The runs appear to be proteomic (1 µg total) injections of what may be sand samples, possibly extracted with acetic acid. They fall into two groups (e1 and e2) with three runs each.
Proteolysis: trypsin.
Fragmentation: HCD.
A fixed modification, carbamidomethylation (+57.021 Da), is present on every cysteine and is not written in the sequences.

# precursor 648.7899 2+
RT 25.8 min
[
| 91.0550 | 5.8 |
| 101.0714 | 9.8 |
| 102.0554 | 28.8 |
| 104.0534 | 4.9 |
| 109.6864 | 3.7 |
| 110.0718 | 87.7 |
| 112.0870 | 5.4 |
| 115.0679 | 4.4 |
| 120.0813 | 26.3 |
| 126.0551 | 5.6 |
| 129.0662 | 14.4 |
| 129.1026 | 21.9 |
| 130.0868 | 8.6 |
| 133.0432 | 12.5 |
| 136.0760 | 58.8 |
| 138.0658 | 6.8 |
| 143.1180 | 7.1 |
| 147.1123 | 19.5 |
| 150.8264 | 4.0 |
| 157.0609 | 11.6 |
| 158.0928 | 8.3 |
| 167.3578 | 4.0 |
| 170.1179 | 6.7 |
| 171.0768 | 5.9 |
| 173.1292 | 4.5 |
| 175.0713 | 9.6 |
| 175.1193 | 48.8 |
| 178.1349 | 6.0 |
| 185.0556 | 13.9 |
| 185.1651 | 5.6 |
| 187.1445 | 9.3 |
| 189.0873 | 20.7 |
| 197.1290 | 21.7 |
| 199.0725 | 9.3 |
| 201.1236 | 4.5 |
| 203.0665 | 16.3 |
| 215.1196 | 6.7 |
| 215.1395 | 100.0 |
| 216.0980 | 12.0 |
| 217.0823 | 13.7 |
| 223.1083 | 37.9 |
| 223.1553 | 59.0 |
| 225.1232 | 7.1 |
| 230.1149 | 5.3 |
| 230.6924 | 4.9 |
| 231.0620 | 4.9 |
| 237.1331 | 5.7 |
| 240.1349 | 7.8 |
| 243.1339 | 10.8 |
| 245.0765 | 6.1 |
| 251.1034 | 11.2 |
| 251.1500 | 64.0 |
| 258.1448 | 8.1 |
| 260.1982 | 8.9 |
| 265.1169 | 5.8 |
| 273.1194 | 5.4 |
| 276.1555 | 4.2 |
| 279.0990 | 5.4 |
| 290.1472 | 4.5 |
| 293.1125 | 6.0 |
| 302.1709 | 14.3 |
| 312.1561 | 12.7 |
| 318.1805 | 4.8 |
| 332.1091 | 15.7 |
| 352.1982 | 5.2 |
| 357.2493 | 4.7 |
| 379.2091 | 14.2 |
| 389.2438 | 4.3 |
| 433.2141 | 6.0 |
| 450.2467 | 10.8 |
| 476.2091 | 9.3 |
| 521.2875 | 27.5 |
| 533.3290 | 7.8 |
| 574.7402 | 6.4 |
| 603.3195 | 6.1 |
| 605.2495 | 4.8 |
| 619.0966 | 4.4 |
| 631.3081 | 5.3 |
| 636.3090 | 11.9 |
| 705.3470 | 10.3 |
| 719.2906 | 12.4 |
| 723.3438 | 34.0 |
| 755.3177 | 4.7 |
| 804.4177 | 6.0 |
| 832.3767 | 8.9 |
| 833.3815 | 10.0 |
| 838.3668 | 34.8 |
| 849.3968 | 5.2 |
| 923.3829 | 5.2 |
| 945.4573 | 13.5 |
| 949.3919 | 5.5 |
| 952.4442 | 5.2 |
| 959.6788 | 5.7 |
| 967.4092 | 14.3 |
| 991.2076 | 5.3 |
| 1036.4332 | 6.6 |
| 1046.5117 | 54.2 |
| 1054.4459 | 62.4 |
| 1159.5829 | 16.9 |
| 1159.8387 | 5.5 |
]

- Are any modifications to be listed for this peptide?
  No, nothing to report.

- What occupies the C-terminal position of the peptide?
  Arginine (R)

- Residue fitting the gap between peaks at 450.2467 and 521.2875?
  Delta = 71.0408; match: alanine (A) (residue mass 71.0371).

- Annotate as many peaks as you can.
  y_1 +R 175.1193, y_3 +GF 379.2091, y_4 +A 450.2467, y_5 +A 521.2875, y_6 +D 636.3090, y_7 +S 723.3438, y_8 +D 838.3668, y_9 +E 967.4092, y_10 +S 1054.4459, b_2 +EI 243.1339, y_1-NH3 158.0928, y_10-H2O 1036.4332, b_2-H2O 225.1232, b_3-H2O 312.1561, a_1 102.0554, a_2 215.1395, a_3 302.1709, internal SED 332.1091, imm R-NH3 112.0870, imm F 120.0813

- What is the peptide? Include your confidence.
  EISEDSDAAGFR, firm, 99%

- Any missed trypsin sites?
  Missed sites: 0.

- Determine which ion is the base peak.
  The ion a_2 gives the peak at m/z 215.1395; it corresponds to the first 2 residues (EI), charge 1+, minus CO.

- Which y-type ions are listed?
  y1, y3, y4, y5, y6, y7, y8, y9 and y10.

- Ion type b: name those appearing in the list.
  b2.